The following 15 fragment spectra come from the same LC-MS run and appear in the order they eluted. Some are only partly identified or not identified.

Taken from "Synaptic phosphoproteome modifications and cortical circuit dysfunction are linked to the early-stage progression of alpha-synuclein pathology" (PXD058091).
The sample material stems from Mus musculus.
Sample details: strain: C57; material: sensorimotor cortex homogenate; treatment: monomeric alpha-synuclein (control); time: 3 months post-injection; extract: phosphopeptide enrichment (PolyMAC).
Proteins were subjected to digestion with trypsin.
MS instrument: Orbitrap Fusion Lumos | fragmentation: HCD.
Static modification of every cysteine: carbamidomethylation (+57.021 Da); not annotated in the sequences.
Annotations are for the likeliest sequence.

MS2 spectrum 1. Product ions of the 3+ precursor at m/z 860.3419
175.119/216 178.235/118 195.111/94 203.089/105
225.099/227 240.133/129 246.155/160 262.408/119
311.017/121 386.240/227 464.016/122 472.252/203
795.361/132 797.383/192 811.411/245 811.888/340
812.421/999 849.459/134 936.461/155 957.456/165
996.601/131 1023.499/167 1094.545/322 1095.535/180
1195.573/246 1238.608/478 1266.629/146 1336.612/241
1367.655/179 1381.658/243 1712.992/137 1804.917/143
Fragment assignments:
m/z 175.12: y(1)
m/z 246.16: y(2)
m/z 936.46: y(10)
m/z 1023.50: y(11)
m/z 1094.55: y(12)
m/z 1195.57: y(13)
m/z 1266.63: y(14)
m/z 1381.66: y(15)
m/z 225.10: b(2)
m/z 472.25: y(5)-17
Leading candidate: HSDS(ph)GSDS(ph)KHDATASSSTTAAATAR [30%] or HSDSGS(ph)DS(ph)KHDATASSSTTAAATAR [25%] or HSDS(ph)GS(ph)DSKHDATASSSTTAAATAR [25%] or none of these [20%]
The fragments leave the site open.

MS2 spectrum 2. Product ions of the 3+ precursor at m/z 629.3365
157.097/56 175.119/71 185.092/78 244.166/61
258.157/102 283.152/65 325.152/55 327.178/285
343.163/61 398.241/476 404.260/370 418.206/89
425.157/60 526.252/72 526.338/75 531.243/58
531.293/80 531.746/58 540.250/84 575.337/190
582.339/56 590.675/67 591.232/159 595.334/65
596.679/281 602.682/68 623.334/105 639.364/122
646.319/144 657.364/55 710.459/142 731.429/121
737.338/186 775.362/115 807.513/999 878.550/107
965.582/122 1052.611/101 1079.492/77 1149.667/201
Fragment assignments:
m/z 244.17: y(2)
m/z 398.24: y(4)
m/z 526.34: y(5)
m/z 710.46: y(7)
m/z 807.51: y(8)
m/z 404.26: y(8)^2
m/z 878.55: y(9)
m/z 965.58: y(10)
m/z 1052.61: y(11)
m/z 1149.67: y(12)
m/z 575.34: y(12)^2
m/z 731.43: y(15)^2
m/z 258.16: b(2)
m/z 425.16: b(3)
m/z 737.34: b(6)
m/z 1079.49: b(10)
m/z 540.25: b(10)^2
m/z 327.18: b(3)-98
m/z 591.23: b(5)-18
m/z 639.36: b(6)-98
m/z 531.24: b(10)-18^2
m/z 596.68: prec-98^3
m/z 623.33: prec-18^3
m/z 157.10: PS-28 internal
m/z 185.09: PS internal
m/z 343.16: PSSA internal
m/z 531.75: b(10)-18^2+i
Leading candidate: RTS(ph)PSKPSSAPALKPGPK [98%]
PTMs: phosphorylation on S3
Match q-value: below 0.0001
Source protein: Microtubule-associated protein 4 (Map4, P27546)
Position in protein: 758-775
Stretches of unproven order: R1-T2, P4-K6, A12-L13, P15-G16, P17-K18

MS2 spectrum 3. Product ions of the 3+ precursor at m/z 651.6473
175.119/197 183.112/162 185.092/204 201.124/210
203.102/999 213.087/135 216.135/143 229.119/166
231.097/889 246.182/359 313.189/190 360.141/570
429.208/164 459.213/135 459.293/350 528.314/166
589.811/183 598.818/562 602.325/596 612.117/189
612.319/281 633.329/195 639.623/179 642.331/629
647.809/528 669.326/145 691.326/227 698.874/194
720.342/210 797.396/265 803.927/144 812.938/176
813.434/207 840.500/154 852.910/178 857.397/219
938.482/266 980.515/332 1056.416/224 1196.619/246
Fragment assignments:
m/z 459.29: y(4)
m/z 938.48: y(8)
m/z 647.81: y(12)^2
m/z 691.33: y(13)^2
m/z 797.40: y(15)^2
m/z 231.10: b(2)
m/z 360.14: b(3)
m/z 459.21: b(4)
m/z 528.31: y(5)-98
m/z 840.50: y(8)-98
m/z 1196.62: y(12)-98
m/z 598.82: y(12)-98^2
m/z 642.33: y(13)-98^2
m/z 698.87: y(14)-98^2
m/z 812.94: y(16)-98^2
m/z 852.91: y(16)-18^2
m/z 213.09: b(2)-18
m/z 203.10: a(2)
m/z 183.11: LS-18 internal
m/z 185.09: SP internal
m/z 201.12: LS internal
m/z 216.14: SK internal
m/z 229.12: EV internal
m/z 313.19: PSK internal
m/z 813.43: y(16)-98^2+i
Leading candidate: TEEVLSPDGSPSKS(ph)PSKK [85%] or none of these [15%]
PTMs: phosphorylation on S14
Source protein: Gamma-adducin (Add3, Q9QYB5)
Position in protein: 668-685
Stretches of unproven order: T1-E2, P7-S10, P11-S14, P15-K18

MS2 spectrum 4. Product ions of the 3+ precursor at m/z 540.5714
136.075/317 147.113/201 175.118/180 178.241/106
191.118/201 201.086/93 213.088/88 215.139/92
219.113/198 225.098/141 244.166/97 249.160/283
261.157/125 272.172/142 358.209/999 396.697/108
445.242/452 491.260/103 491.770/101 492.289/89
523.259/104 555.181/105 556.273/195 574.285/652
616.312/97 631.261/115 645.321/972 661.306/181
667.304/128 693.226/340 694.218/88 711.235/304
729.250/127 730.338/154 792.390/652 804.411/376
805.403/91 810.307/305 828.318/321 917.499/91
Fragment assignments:
m/z 147.11: y(1)
m/z 261.16: y(3)
m/z 358.21: y(4)
m/z 445.24: y(5)
m/z 574.29: y(6)
m/z 645.32: y(7)
m/z 792.39: y(8)
m/z 396.70: y(8)^2
m/z 555.18: b(5)
m/z 729.25: b(7)
m/z 828.32: b(8)
m/z 556.27: y(6)-18
m/z 631.26: b(7)-98
m/z 711.24: b(7)-18
m/z 730.34: b(8)-98
m/z 810.31: b(8)-18
m/z 191.12: FA-28 internal
m/z 201.09: AE internal
m/z 219.11: FA internal
Leading candidate: KDS(ph)GSSSVFAESPGGK [50%] or KDSGS(ph)SSVFAESPGGK [45%]
The fragments leave the site open.
Source protein: SRC kinase signaling inhibitor 1 (Srcin1, Q9QWI6)
Position in protein: 577-592

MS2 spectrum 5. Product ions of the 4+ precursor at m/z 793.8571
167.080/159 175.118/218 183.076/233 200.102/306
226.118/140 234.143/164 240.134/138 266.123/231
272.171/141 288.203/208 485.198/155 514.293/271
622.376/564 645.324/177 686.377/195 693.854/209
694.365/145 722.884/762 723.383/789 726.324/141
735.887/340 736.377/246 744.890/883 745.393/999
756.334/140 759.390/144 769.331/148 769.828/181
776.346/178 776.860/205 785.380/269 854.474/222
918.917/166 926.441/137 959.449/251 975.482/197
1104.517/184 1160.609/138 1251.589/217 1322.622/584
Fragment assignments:
m/z 175.12: y(1)
m/z 288.20: y(2)
m/z 514.29: y(4)
m/z 686.38: y(6)
m/z 854.47: y(8)
m/z 200.10: b(2)
m/z 645.32: y(13)-98^2
m/z 693.85: y(14)-98^2
m/z 183.08: b(2)-17
Leading candidate: AQPSDNAPEKGNKS(ph)PSPPPDGS(ph)PAATPEIR [40%] or AQPSDNAPEKGNKSPS(ph)PPPDGS(ph)PAATPEIR [40%] or AQPS(ph)DNAPEKGNKSPSPPPDGS(ph)PAATPEIR [10%]
The fragments leave the site open.
Source protein: Myc box-dependent-interacting protein 1 (Bin1, O08539)
Position in protein: 283-312

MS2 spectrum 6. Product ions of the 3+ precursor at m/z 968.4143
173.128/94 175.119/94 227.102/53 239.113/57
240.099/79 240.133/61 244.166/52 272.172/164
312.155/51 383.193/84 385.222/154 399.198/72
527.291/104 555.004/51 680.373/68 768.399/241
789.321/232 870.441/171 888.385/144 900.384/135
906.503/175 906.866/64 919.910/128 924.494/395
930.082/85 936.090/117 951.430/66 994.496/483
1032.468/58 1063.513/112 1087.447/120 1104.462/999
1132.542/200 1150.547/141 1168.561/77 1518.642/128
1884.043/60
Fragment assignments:
m/z 175.12: y(1)
m/z 527.29: y(5)
m/z 768.40: y(8)
m/z 994.50: y(10)
m/z 900.38: y(17)^2
m/z 385.22: b(3)
m/z 789.32: b(6)
m/z 888.39: b(7)
m/z 1104.46: b(9)
m/z 1518.64: b(13)
m/z 1063.51: y(11)-98
m/z 1150.55: y(12)-98
m/z 1087.45: b(9)-17
m/z 227.10: PE internal
Leading candidate: RLDCEDVTDPSTEHSS(ph)PEGPSPGPTR [85%] or none of these [15%]
PTMs: phosphorylation on S16
Source protein: Transmembrane protein 200C (Tmem200c, J3QK46)
Position in protein: 575-600
Stretches of unproven order: R1-D3, C4-D6, T8-D9, P10-E13, H14-S16, P17-E18, G19-S21, P22-T25

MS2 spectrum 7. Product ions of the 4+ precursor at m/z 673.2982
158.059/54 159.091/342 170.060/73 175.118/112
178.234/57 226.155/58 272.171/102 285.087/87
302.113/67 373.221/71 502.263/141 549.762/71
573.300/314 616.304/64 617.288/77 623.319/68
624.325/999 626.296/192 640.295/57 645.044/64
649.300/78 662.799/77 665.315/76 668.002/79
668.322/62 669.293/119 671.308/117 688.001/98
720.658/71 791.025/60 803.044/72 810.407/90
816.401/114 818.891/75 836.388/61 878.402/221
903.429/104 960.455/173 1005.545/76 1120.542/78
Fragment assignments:
m/z 175.12: y(1)
m/z 272.17: y(2)
m/z 373.22: y(3)
m/z 502.26: y(4)
m/z 573.30: y(5)
m/z 816.40: y(7)
m/z 903.43: y(8)
m/z 960.46: y(9)
m/z 626.30: y(12)^2
m/z 302.11: b(2)
m/z 617.29: y(12)-18^2
m/z 671.31: b(11)-98^2
m/z 159.09: immonium W
Leading candidate: WDET(ph)PKTERDTPGHGSGWAETPR [40%] or WDETPKTERDT(ph)PGHGSGWAETPR [40%] or WDETPKT(ph)ERDTPGHGSGWAETPR [10%]
The fragments leave the site open.
Source protein: Splicing factor 3B subunit 1 (Sf3b1, Q99NB9)
Position in protein: 293-315

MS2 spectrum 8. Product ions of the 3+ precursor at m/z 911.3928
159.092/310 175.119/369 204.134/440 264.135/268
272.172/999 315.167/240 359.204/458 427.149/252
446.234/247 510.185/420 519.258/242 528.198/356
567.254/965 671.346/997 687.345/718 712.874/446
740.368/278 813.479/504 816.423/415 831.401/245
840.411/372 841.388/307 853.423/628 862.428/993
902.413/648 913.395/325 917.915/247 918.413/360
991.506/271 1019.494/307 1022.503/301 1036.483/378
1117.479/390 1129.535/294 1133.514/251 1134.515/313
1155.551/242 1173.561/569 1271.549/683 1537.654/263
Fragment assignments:
m/z 175.12: y(1)
m/z 272.17: y(2)
m/z 359.20: y(3)
m/z 446.23: y(4)
m/z 671.35: y(6)
m/z 567.25: y(10)^2
m/z 740.37: y(7)-98
m/z 427.15: b(4)-17
m/z 528.20: b(5)-17
m/z 913.40: b(9)-17
m/z 315.17: ISN internal
Leading candidate: QAEDTISNASSQLSS(ph)PPTS(ph)PQSSPR [40%] or QAEDTISNASSQLS(ph)SPPTS(ph)PQSSPR [40%] or none of these [20%]
The fragments leave the site open.

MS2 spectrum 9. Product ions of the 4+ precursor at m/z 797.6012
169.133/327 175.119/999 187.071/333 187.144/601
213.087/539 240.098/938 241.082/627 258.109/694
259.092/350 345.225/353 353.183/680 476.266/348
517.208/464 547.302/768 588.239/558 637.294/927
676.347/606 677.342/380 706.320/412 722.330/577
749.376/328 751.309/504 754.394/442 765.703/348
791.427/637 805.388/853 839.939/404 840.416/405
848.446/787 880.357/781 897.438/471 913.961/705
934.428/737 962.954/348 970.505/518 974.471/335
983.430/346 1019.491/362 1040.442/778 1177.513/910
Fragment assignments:
m/z 175.12: y(1)
m/z 345.23: y(3)
m/z 476.27: y(4)
m/z 547.30: y(5)
m/z 676.35: y(6)
m/z 805.39: y(7)
m/z 934.43: y(8)
m/z 1177.51: y(11)
Leading candidate: LMKPPS(ph)PEHQSPDTQQEGGEEEEAMVAR [55%] or LMKPPSPEHQS(ph)PDTQQEGGEEEEAMVAR [30%] or none of these [15%]
The fragments leave the site open.
Source protein: ATPase MORC2A (Morc2a, Q69ZX6)
Position in protein: 849-876

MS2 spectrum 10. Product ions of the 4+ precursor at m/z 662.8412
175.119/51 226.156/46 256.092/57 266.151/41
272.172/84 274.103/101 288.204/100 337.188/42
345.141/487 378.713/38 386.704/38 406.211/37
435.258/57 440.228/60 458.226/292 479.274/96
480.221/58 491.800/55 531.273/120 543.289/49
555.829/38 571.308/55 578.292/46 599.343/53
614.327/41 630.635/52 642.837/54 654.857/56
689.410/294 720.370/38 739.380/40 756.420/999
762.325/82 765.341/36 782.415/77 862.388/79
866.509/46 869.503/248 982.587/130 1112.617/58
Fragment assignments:
m/z 175.12: y(1)
m/z 272.17: y(2)
m/z 543.29: y(5)
m/z 614.33: y(6)
m/z 782.42: y(8)
m/z 479.27: b(5)
m/z 689.41: b(7)
m/z 1112.62: b(12)
m/z 642.84: y(14)-98^2
Leading candidate: RAPPGPLPPAASPGPPAAS(ph)PPAAPSSPR [85%] or none of these [15%]
PTMs: phosphorylation on S19
Source protein: Potassium/sodium hyperpolarization-activated cyclic nucleotide-gated channel 2 (Hcn2, O88703)
Position in protein: 732-759
Stretches of unproven order: R1-G5, P6-L7, P8-S12, P13-P20, P21-A22, P24-S26

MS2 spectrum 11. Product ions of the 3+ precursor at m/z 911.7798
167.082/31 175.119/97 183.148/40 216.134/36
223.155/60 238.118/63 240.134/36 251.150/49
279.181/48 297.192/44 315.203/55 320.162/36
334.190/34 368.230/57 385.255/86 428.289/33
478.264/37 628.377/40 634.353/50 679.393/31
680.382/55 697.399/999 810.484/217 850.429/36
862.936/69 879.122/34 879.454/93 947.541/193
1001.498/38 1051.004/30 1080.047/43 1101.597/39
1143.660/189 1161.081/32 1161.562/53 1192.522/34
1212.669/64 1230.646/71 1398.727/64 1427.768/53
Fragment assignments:
m/z 175.12: y(1)
m/z 385.26: y(3)
m/z 697.40: y(6)
m/z 810.48: y(7)
m/z 947.54: y(8)
m/z 1143.66: y(10)
m/z 216.13: b(2)
m/z 315.20: b(3)
m/z 478.26: b(4)
m/z 634.35: b(6)
m/z 850.43: b(8)
m/z 368.23: y(3)-17
m/z 679.39: y(6)-18
m/z 1427.77: y(13)-98
m/z 1001.50: y(18)-98^2
m/z 1161.08: y(21)-98^2
m/z 297.19: b(3)-18
m/z 879.12: prec-98^3
m/z 223.16: HI-28 internal
m/z 251.15: HI internal
m/z 320.16: VYG internal
m/z 879.45: prec-98^3+i
Leading candidate: KSVYGVTDETQSQS(ph)PVHIPSQPIR [95%]
PTMs: phosphorylation on S14
Source protein: Regulator of G-protein signaling 6 (Rgs6, Q9Z2H2)
Position in protein: 231-254
Stretches of unproven order: K1-S2, G5-V6, T7-D8, E9-S14, P15-V16, P19-Q21, P22-I23

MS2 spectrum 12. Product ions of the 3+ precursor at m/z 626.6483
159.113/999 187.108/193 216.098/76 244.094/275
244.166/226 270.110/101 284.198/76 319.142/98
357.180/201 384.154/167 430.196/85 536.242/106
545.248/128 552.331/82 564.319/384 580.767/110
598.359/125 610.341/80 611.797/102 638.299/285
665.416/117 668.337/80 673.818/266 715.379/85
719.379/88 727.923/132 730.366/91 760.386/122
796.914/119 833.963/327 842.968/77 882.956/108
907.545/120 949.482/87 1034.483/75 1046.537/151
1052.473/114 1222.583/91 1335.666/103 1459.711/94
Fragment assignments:
m/z 244.17: y(2)
m/z 598.36: y(5)
m/z 1052.47: y(9)
m/z 1222.58: y(11)
m/z 611.80: y(11)^2
m/z 1335.67: y(12)
m/z 668.34: y(12)^2
m/z 187.11: b(2)
m/z 430.20: b(4)
m/z 159.11: a(2)
m/z 284.20: ILG internal
m/z 357.18: NEI internal
Leading candidate: SVNEILGLAESS(ph)PKEPK [65%] or SVNEILGLAES(ph)SPKEPK [25%]
The fragments leave the site open.
Source protein: Caspase activity and apoptosis inhibitor 1 (Caap1, Q8VDY9)
Position in protein: 296-312

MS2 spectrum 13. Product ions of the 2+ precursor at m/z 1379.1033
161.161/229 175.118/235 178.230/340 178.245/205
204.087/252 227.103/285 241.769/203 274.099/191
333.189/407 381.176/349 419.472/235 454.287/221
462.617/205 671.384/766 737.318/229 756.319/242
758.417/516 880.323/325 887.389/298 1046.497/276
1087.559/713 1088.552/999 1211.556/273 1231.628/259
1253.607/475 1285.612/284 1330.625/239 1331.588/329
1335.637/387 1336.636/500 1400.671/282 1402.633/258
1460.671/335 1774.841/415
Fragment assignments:
m/z 175.12: y(1)
m/z 333.19: y(3)
m/z 671.38: y(6)
m/z 758.42: y(7)
m/z 1087.56: y(10)
m/z 381.18: b(4)
m/z 1285.61: y(12)-98
m/z 737.32: b(8)-18
Leading candidate: GPPEGSETMPYIDES(ph)PTMSPQLSAR [90%]
PTMs: phosphorylation on S15
Source protein: Active breakpoint cluster region-related protein (Abr, Q5SSL4)
Position in protein: 39-63
Stretches of unproven order: G1-E4, G5-S15, P16-M18, P20-L22, S23-A24

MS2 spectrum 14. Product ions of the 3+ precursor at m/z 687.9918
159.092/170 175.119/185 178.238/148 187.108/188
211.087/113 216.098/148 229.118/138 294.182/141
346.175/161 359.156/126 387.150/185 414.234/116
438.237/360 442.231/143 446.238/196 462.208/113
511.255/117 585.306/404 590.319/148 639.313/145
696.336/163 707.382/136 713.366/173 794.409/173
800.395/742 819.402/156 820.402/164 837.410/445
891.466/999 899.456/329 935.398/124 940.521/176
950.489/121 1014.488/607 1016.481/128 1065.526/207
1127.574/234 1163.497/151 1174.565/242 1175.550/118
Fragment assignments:
m/z 294.18: y(2)
m/z 438.24: y(4)
m/z 585.31: y(5)
m/z 713.37: y(6)
m/z 800.40: y(7)
m/z 899.46: y(8)
m/z 1014.49: y(9)
m/z 1127.57: y(10)
m/z 442.23: b(5)
m/z 935.40: b(9)
m/z 1163.50: b(11)
m/z 696.34: y(6)-17
m/z 511.26: b(6)-98
m/z 837.41: b(9)-98
m/z 950.49: b(10)-98
m/z 1065.53: b(11)-98
m/z 414.23: a(5)
m/z 187.11: VS internal
m/z 216.10: SQ internal
m/z 229.12: ID internal
Leading candidate: LGGDVS(ph)PTQIDVSQFGSFK [90%] or LGGDVSPT(ph)QIDVSQFGSFK [5%]
The fragments leave the site open.
PTMs: phosphorylation on S6
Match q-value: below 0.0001
Source protein: Microtubule-associated protein 1B (Map1b, P14873)
Position in protein: 1492-1510
Stretches of unproven order: L1-V5, S6-Q9, G16-S17, F18-K19

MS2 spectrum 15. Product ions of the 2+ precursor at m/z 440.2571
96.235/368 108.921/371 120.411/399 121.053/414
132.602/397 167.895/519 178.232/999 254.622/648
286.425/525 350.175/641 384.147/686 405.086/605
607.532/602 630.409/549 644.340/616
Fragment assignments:
m/z 350.18: b(3)
Leading candidate: SVYVQKR [60%] or none of these [40%]